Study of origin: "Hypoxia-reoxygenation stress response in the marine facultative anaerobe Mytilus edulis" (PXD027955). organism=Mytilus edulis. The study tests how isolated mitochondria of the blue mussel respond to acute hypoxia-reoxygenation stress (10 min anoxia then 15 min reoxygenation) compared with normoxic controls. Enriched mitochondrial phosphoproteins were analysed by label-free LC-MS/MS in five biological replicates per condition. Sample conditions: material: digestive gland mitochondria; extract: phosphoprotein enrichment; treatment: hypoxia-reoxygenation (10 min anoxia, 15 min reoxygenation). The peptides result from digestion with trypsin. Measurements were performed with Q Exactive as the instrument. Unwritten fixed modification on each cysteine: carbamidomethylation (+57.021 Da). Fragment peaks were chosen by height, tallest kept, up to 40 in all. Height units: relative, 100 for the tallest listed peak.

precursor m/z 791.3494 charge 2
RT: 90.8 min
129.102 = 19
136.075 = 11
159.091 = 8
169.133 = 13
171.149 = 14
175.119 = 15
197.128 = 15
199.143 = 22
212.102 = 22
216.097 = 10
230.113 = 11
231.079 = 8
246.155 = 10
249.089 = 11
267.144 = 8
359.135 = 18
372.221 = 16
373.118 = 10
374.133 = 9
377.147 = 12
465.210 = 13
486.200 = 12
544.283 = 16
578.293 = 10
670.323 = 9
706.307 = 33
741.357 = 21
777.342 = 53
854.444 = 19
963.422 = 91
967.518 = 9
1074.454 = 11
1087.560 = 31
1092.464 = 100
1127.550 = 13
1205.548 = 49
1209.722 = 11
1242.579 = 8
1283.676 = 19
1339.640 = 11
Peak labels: imm(W) (159.091) | y1 (175.119) | b3-H2O (212.102) | b3 (230.113) | int TM[+15.9949]-H2O (231.079) | y2 (246.155) | int TM[+15.9949] (249.089) | b4-H2O (359.135) | b4 (377.147) | y5 (706.307) | b7-CH4SO (741.357) | y6 (777.342) | y7 (963.422) | y8-H2O (1074.454) | y8 (1092.464) | y9 (1205.548)
Top hit: AGTM[+15.9949]IEWANCWAR (very high, 99%)
Modified residues: oxidation on M4
Calculated mass: 1580.6864 Da
Matched intensity: 59%
Backbone bonds with an ion: 8 of 12
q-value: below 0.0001
Precursor neutral mass: 1580.684 Da
Order not shown by the fragments: A1-T3, N9-W11